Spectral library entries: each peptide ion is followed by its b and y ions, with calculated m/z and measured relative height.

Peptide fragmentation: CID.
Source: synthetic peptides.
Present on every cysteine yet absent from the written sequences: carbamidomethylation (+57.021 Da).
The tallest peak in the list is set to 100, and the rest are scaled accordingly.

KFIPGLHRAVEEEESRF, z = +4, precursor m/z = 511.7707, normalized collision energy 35
166.086;2[y1]  195.131;1[b3++]  205.113;1[y3++]
265.162;1[b7+++]  269.635;1[y4++]  272.168;1[b5++]
276.171;1[b2]  317.196;1[b8+++]  322.187;2[y2]
334.156;1[y5++]  340.875;1[b9+++]  373.898;3[b10+++]
389.255;3[b3]  397.240;1[b7++]  398.677;1[y6++]
409.219;18[y3]  416.912;11[b11+++]  459.926;19[b12+++]
463.557;11[y11+++]  475.290;4[b8++]  486.307;1[b4]
501.251;1[y12+++]  502.940;100[b13+++]  520.258;3[y13+++]
538.262;25[y4]  543.329;4[b5]  545.954;8[b14+++]
548.251;1[y9++]  552.609;50[y14+++]  560.343;6[b10++]
574.965;1[b15+++]  590.304;10[y15+++]  624.864;12[b11++]
626.302;5[y10++]  626.999;4[b16+++]  656.413;2[b6]
667.305;14[y5]  689.385;12[b12++]  694.831;14[y11++]
751.373;1[y12++]  753.907;6[b13++]  779.884;2[y13++]
793.472;1[b7]  796.347;6[y6]  818.428;1[b14++]
828.410;21[y14++]  884.952;1[y15++]  925.390;1[y7]
1020.610;1[b9]  1024.458;1[y8]  1095.495;1[y9]
1119.679;1[b10]  1248.721;1[b11]  1251.596;1[y10]

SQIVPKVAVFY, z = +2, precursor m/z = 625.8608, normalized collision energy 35
182.081;7[y1]  216.098;25[b2]  327.203;1[b6++]
329.150;82[y2]  329.182;82[b3]  412.239;2[y7++]
412.255;2[b8++]  428.218;51[y3]  428.250;51[b4]
499.255;3[y4]  525.303;23[b5]  535.324;78[b10++]
582.345;7[y10++]  598.324;21[y5]  653.398;5[b6]
726.419;4[y6]  752.466;3[b7]  823.471;98[y7]
823.504;98[b8]  922.540;100[y8]  922.572;100[b9]
1035.624;32[y9]  1069.641;26[b10]  1163.682;1[y10]

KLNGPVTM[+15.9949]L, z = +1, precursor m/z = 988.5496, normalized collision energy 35
279.137;1[y2]  356.229;4[b3]  380.185;21[y3]
413.251;5[b4]  479.253;3[y4]  510.303;6[b5]
576.306;58[y5]  609.372;78[b6]  633.328;90[y6]
710.420;89[b7]  747.371;52[y7]  857.455;100[b8]
860.455;58[y8]

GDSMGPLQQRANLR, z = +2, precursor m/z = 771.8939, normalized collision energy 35
260.088;1[b3]  288.203;1[y2]  391.128;1[b4]
402.246;1[y3]  443.254;1[y7++]  448.150;1[b5]
473.283;1[y4]  499.796;1[y8++]  545.202;1[b6]
548.323;1[y9++]  571.275;1[b11++]  576.833;1[y10++]
628.296;1[b12++]  629.384;1[y5]  642.354;1[y11++]
658.286;2[b7]  684.838;1[b13++]  685.870;100[y12++]
743.383;1[y13++]  757.443;1[y6]  786.345;1[b8]
885.501;1[y7]  914.404;1[b9]  1070.505;1[b10]
1095.638;1[y9]  1141.542;1[b11]  1152.660;1[y10]
1255.585;1[b12]  1283.700;1[y11]  1368.669;1[b13]
1370.732;1[y12]

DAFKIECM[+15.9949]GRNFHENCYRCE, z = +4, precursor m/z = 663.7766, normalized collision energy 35
187.071;1[b2]  288.163;1[b5++]  308.091;5[y2]
314.131;2[y4++]  334.140;5[b3]  394.147;6[y5++]
438.838;1[y9+++]  451.168;5[y6++]  462.235;4[b4]
464.192;18[y3]  506.217;5[b8++]  515.690;12[y7++]
534.728;4[b9++]  541.578;23[b13+++]  575.319;19[b5]
584.219;45[y8++]  584.592;45[b14+++]  596.905;13[y13+++]
612.779;12[b10++]  622.607;22[b15+++]  627.255;61[y4]
650.248;26[y14+++]  669.800;3[b11++]  675.950;8[b16+++]
693.263;38[y15+++]  704.361;20[b6]  714.775;5[y10++]
730.305;11[b17+++]  730.957;57[y16+++]  743.334;22[b12++]
773.656;100[y17+++]  787.286;38[y5]  811.864;58[b13++]
821.336;6[y12++]  822.678;80[y18+++]  835.682;8[b19+++]
846.357;5[y19+++]  864.392;10[b7]  876.385;9[b14++]
894.854;5[y13++]  901.329;53[y6]  933.406;2[b15++]
974.869;8[y14++]  1011.427;1[b8]  1013.422;8[b16++]
1030.372;27[y7]  1039.390;5[y15++]  1068.449;1[b9]
1094.953;1[b17++]  1095.932;8[y16++]  1167.431;1[y8]
1224.550;1[b10]  1233.514;1[y18++]  1314.499;1[y9]
1338.593;1[b11]  1428.542;1[y10]  1485.661;1[b12]
1622.720;1[b13]

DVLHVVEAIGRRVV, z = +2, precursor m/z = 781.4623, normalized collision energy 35
328.187;1[b3]  373.256;2[y3]  385.753;1[y7++]
432.235;1[b8++]  450.275;1[y8++]  465.246;14[b4]
488.777;1[b9++]  499.809;1[y9++]  517.287;1[b10++]
529.357;1[y4]  549.343;1[y10++]  564.314;11[b5]
586.378;2[y5]  595.338;3[b11++]  617.873;6[y11++]
663.382;7[b6]  673.389;22[b12++]  674.415;19[y12++]
699.462;2[y6]  722.923;20[b13++]  723.949;100[y13++]
770.500;12[y7]  792.425;5[b7]  863.462;4[b8]
899.542;2[y8]  976.546;2[b9]  998.611;5[y9]
1033.568;1[b10]  1097.679;3[y10]  1189.669;3[b11]
1234.738;1[y11]  1347.822;1[y12]  1444.838;1[b13]

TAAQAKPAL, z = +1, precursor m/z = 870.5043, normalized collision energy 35
244.129;1[b3]  300.192;3[y3]  372.188;18[b4]
428.287;14[y4]  443.225;100[b5]  499.324;9[y5]
571.320;52[b6]  627.382;5[y6]  668.373;7[b7]
698.420;8[y7]  739.410;18[b8]  769.457;1[y8]

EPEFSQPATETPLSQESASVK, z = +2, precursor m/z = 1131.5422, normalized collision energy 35
333.213;1[y3]  356.145;1[b3]  404.250;1[y4]
491.282;4[y5]  503.214;2[b4]  590.246;1[b5]
620.325;6[y6]  638.325;1[y12++]  718.304;10[b6]
724.367;1[y14++]  748.384;4[y7]  772.894;6[y15++]
815.357;1[b7]  835.416;12[y8]  836.923;5[y16++]
886.394;4[b8]  948.500;2[y9]  953.973;7[y18++]
987.442;4[b9]  1018.495;3[y19++]  1045.552;53[y10]
1067.021;2[y20++]  1116.484;4[b10]  1146.600;23[y11]
1217.532;7[b11]  1275.643;13[y12]  1376.690;18[y13]
1427.669;2[b13]  1447.728;3[y14]  1544.780;100[y15]
1642.760;1[b15]  1672.839;3[y16]  1759.871;3[y17]
1771.802;1[b16]  1858.834;1[b17]  1906.939;1[y18]
1929.871;1[b18]

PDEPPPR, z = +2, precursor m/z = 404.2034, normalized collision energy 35
175.119;3[y1]  213.087;24[b2]  233.642;4[y4++]
272.172;6[y2]  298.164;1[y5++]  342.130;60[b3]
355.677;5[y6++]  369.224;15[y3]  439.182;4[b4]
466.277;100[y4]  536.235;2[b5]  595.320;33[y5]
633.288;1[b6]  710.347;14[y6]

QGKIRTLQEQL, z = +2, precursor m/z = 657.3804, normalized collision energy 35
186.087;1[b2]  260.160;9[y2]  292.187;1[b5++]
314.182;2[b3]  389.203;8[y3]  399.253;7[b7++]
427.266;10[b4]  444.251;3[y7++]  463.283;5[b8++]
517.262;12[y4]  527.804;26[b9++]  564.840;36[y9++]
583.367;93[b5]  591.833;100[b10++]  593.351;59[y10++]
630.346;24[y5]  684.415;3[b6]  731.393;3[y6]
797.499;10[b7]  887.495;10[y7]  925.558;16[b8]
1000.579;8[y8]  1054.600;19[b9]  1128.674;1[y9]
1182.659;1[b10]  1185.695;1[y10]

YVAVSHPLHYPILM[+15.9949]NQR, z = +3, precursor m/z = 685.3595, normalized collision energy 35
209.114;1[y3++]  263.139;6[b2]  282.632;1[y4++]
303.178;1[y2]  329.171;1[b6++]  334.176;5[b3]
339.174;1[y5++]  417.220;1[y3]  433.245;2[b4]
434.240;1[b8++]  444.242;22[y7++]  502.769;14[b9++]
520.277;1[b5]  525.774;14[y8++]  564.256;3[y4]
584.301;29[b10++]  594.303;3[y9++]  632.827;4[b11++]
650.845;2[y10++]  657.336;4[b6]  677.340;7[y5]
699.372;11[y11++]  745.911;2[b13++]  754.388;1[b7]
767.901;10[y12++]  790.424;3[y6]  811.417;33[y13++]
819.429;1[b14++]  860.951;16[y14++]  867.472;1[b8]
876.451;1[b15++]  887.477;36[y7]  896.470;100[y15++]
940.480;1[b16++]  946.004;4[y16++]  1004.531;9[b9]
1050.540;3[y8]  1167.595;9[b10]  1187.599;1[y9]
1264.647;1[b11]  1300.683;1[y10]  1397.736;1[y11]